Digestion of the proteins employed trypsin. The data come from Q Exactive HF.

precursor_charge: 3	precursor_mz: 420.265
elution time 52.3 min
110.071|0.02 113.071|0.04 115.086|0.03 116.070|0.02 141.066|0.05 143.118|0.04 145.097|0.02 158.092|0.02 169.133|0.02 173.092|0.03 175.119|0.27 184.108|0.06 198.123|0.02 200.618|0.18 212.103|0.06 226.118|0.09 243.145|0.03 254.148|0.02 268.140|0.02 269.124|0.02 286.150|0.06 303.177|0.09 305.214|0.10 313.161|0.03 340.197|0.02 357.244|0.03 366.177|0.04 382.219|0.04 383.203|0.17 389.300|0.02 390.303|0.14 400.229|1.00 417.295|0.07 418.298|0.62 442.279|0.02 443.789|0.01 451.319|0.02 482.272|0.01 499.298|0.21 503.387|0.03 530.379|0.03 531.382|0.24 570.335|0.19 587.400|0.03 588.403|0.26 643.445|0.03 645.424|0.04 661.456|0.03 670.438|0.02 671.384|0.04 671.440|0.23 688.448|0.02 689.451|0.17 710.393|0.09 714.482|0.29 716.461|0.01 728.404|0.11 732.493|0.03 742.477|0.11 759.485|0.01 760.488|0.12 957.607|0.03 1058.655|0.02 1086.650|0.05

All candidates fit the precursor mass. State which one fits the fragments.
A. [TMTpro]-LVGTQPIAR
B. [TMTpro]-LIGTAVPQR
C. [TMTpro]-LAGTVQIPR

It is B, [TMTpro]-LIGTAVPQR. Compare the matched b and y ions: 2 for A, 13 for B and 2 for C.

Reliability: 99%
Fragment annotation: 145.097 (int TA-CO), 158.092 (y1-NH3), 173.092 (int TA), 175.119 (y1), 198.123 (int PQ-CO), 200.618 (y3^2), 226.118 (int PQ), 286.150 (y2-NH3), 303.177 (y2), 305.214 (tag ion), 382.219 (y3-H2O), 383.203 (y3-NH3), 390.303 (a1), 400.229 (y3), 418.298 (b1), 482.272 (y4-NH3), 499.298 (y4), 503.387 (a2), 531.382 (b2), 570.335 (y5), 588.403 (b3), 661.456 (a4), 671.384 (y6), 671.440 (b4-H2O), 689.451 (b4), 710.393 (y7-H2O), 728.404 (y7), 732.493 (a5), 742.477 (b5-H2O), 760.488 (b5)